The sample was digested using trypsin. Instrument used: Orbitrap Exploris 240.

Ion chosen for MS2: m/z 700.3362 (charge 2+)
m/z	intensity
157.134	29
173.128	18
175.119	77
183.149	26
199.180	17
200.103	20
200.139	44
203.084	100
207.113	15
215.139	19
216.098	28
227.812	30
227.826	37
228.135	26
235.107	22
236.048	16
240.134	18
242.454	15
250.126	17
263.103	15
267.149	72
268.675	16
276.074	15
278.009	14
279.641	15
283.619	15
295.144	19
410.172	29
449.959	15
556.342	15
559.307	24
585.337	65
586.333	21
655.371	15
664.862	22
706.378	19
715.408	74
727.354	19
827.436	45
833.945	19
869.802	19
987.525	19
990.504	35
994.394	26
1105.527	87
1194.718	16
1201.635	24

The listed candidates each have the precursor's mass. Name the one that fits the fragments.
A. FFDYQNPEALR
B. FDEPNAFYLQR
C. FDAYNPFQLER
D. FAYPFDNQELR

Best fit: A
Ion types: b and y; matched: 7 for A, 2 for B, 2 for C and 1 for D.

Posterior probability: 0.99
Identified fragments:
175.12 y1
267.15 a2
295.14 b2
410.17 b3
585.34 y5
827.44 y7
990.50 y8
1105.53 y9